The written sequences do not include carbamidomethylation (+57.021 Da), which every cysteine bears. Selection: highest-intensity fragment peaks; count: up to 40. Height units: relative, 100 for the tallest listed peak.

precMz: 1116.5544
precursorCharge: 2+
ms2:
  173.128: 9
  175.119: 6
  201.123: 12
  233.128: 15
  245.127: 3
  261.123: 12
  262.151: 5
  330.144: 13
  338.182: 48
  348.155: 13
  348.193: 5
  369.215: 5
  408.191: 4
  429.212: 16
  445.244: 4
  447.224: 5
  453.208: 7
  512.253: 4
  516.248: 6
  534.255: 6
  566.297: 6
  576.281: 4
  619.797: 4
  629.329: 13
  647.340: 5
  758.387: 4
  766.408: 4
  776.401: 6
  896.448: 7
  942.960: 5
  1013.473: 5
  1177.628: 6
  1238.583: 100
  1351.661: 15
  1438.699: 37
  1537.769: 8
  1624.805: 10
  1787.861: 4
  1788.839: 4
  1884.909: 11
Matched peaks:
175.119	y1 +R
338.182	y2 +Y
453.208	y3 +D
566.297	y4 +L
766.408	y6 +SI
1013.473	y8 +SC
1238.583	y10 +PQ
619.797	y10^2+
1351.661	y11 +L
1438.699	y12 +S
1537.769	y13 +V
1624.805	y14 +S
1787.861	y15 +Y
1884.909	y16 +P
942.960	y16^2+
201.123	b2 +SI
348.193	b3 +F
445.244	b4 +P
776.401	b7-18
173.128	a2
233.128	int. PY-28
245.127	int. FP
261.123	int. PY
330.144	int. PYS-18
348.155	int. PYS
408.191	int. FPY
447.224	int. PYSV
534.255	int. PYSVS
647.340	int. PYSVSL
1788.839	y15 iso1
Proposed sequence: SIFPYSVSLPQSCSILDYR
Posterior probability: 99%
PTMs: only the fixed ones
Elemental formula: C101H154N24O31S
Calculated monoisotopic mass: 2231.0933 Da
Mass error: +0.4 ppm
Share of listed intensity explained: 85%
Protein: Cytoplasmic dynein 2 heavy chain 1 (DYNC2H1, Q8NCM8)
Location: 3963-3981
Residues whose order the peaks leave open: S1-I2, P10-Q11, S12-C13, S14-I15

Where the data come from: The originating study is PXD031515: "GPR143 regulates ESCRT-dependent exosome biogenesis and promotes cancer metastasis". The sample derives from Homo sapiens. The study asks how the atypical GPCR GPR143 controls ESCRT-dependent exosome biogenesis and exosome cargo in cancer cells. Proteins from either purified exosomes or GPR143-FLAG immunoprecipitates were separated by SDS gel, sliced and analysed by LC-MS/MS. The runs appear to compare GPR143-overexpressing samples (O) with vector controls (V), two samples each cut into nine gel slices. Spectrometer: Q Exactive.